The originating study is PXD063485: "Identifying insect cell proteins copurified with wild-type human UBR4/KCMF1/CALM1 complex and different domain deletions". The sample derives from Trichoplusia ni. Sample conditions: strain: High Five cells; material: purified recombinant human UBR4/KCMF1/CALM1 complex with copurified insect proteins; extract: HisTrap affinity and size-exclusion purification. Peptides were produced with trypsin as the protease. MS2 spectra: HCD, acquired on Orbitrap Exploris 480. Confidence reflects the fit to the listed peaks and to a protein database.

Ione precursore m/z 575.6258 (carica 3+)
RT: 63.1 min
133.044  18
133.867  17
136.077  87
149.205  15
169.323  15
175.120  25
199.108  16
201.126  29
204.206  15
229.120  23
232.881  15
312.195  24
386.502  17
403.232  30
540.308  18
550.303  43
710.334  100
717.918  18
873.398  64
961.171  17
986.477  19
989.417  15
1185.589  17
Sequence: IDPTLAQLYC[Carbamidomethyl]FVER
Estimated confidence: confident
Competing matches: none found
PTMs: carbamidomethylation on C10
Elemental formula: C78H121N19O23S
Mass error: -2.8 ppm
Share of listed intensity explained: 78%
Cleavages seen: 8 of 13
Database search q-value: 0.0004
Protein: Protein 4.1 homolog isoform X1 (LOC113494423, A0A7E5VJS5)
Location: 745-758
Protein's organism: Trichoplusia ni
Stretches of unproven order: I1-D2, P3-L5, A6-Q7, V12-E13
Fragment annotation: 175.120 -> y(1), 403.232 -> y(3), 550.303 -> y(4), 710.334 -> y(5), 873.398 -> y(6), 986.477 -> y(7), 1185.589 -> y(9), 229.120 -> b(2), 540.308 -> b(5), 201.126 -> a(2), 199.108 -> internal PT, 312.195 -> internal PTL, 133.044 -> imm(C(cam)), 136.077 -> imm(Y)